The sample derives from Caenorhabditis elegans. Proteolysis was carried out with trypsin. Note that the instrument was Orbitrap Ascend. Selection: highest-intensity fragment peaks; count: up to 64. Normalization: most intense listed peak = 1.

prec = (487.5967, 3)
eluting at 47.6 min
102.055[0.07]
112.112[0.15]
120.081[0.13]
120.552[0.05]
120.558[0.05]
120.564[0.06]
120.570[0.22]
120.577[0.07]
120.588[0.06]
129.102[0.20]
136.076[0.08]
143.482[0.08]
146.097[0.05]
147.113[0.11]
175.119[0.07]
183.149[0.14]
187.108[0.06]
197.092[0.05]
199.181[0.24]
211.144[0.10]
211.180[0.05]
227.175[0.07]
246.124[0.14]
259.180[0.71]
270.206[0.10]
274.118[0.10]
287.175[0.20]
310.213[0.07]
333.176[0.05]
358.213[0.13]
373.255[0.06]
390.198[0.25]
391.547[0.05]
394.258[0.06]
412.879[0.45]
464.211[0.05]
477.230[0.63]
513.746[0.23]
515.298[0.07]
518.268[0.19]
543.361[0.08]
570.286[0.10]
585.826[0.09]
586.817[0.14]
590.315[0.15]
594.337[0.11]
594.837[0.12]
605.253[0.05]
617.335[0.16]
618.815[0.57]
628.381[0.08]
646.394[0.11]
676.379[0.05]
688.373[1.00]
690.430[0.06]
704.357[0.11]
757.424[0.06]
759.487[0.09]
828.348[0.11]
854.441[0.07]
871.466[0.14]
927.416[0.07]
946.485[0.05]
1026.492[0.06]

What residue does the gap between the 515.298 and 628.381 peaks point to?
For a gap of 113.083, the match is leucine or isoleucine (L/I), with residue mass 113.084.

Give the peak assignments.
| m/z | ion |
|---|---|
| 147.113 | y1 +K |
| 333.176 | y3 +GE |
| 390.198 | y4 +G |
| 477.230 | y5 +S |
| 590.315 | y6 +L |
| 704.357 | y7 +N |
| 946.485 | y9 +IE |
| 594.337 | y11++ +KL |
| 274.118 | b2 +SW |
| 515.298 | b4 +KL |
| 628.381 | b5 +I |
| 757.424 | b6 +E |
| 871.466 | b7 +N |
| 129.102 | y1-H2O |
| 585.826 | y11-NH3++ |
| 854.441 | b7-NH3 |
| 246.124 | a2 |
| 102.055 | immonium E |
| 594.837 | y11++ M+1 |

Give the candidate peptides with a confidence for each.
SWKLIENLSGGEK (prob. 99%)